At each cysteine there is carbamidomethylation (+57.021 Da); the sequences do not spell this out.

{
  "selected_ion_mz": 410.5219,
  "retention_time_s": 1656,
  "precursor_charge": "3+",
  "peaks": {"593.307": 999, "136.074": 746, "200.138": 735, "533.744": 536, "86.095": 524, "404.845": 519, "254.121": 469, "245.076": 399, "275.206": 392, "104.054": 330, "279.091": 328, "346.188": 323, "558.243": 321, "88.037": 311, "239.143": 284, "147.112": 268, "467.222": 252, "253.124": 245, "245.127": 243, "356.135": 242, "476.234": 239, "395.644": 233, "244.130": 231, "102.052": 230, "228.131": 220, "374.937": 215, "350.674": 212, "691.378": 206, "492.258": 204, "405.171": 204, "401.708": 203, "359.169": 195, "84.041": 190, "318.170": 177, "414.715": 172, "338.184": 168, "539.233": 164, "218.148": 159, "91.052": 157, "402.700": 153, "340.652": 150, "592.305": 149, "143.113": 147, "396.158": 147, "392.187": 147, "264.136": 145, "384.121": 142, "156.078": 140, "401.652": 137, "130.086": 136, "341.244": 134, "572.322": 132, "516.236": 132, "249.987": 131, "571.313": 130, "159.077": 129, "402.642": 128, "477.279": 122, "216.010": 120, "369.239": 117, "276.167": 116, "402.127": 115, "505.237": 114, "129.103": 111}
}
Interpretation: YDEMVDAMKK
ID confidence: firm
Modified residues: none
Chemical formula: C52H84N12O18S2
Calculated monoisotopic mass: 1228.5468 Da
Explained intensity: 34%
Backbone bonds with an ion: 7 of 9
Peak labels: 147.11 y1, 275.21 y2, 477.28 y4, 239.14 y4(2+), 592.31 y5, 691.38 y6, 346.19 y6(2+), 476.23 y8(2+), 533.74 y9(2+), 279.09 b2, 130.09 y1-17, 402.70 y7-18(2+), 467.22 y8-18(2+), 404.85 precursor-17(3+), 88.04 imm(D), 104.05 imm(M), 136.07 imm(Y)

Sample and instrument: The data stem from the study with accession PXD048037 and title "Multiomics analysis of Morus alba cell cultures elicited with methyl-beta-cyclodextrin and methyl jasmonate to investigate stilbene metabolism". The origin of the sample is Morus alba. Sample conditions: material: suspension culture cells; extract: total protein, phenol extraction, tryptic digest. Protease for the digest: trypsin. Fragmentation by CID; spectra measured on 6550 iFunnel Q-TOF LC/MS.